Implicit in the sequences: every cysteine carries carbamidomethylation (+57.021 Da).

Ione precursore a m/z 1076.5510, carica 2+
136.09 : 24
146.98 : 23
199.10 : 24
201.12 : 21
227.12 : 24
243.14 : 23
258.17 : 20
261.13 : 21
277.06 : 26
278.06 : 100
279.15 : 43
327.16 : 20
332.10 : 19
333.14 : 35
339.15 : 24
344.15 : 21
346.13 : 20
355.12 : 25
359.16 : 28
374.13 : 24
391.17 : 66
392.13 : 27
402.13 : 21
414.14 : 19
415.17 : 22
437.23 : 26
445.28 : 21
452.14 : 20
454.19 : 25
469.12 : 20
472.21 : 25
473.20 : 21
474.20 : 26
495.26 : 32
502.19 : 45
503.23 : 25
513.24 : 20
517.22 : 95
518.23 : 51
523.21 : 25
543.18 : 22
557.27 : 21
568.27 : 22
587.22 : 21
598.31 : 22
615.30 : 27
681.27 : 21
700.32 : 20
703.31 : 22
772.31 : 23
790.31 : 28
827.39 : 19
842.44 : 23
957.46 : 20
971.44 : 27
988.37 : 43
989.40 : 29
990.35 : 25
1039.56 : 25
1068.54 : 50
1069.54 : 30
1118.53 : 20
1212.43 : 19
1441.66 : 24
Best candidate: AFNFCAPYLPEQVLNQIK (90%)
Mass error: +2.4 ppm
Intensity explained: 24%
Cleavages seen: 7 of 17
Protein's organism: Trichodesmium erythraeum
Measured neutral mass: 2151.087 Da
Residues the ladder does not order: A1-N3, F4-A6, P7-L9, P10-E11, Q12-V13, N15-I17
Fragment annotation:
mz,ion
136.09,Y immonium
146.98,y1
201.12,b2-H2O
243.14,y2-NH3
333.14,b3
452.14,a4
502.19,y4
598.31,y5-NH3
615.30,y5
790.31,b7-H2O
842.44,y7
971.44,y8 or b8
1068.54,y9
1069.54,y9 iso1
1441.66,y12

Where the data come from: This one is from Trichodesmium erythraeum IMS101. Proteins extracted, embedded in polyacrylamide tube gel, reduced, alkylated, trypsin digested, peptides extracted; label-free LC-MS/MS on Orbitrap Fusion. Sample details: strain: IMS101. Enzyme: trypsin. Spectra from Orbitrap Fusion. Low-resolution MS/MS; allow 0.5 m/z on fragment masses.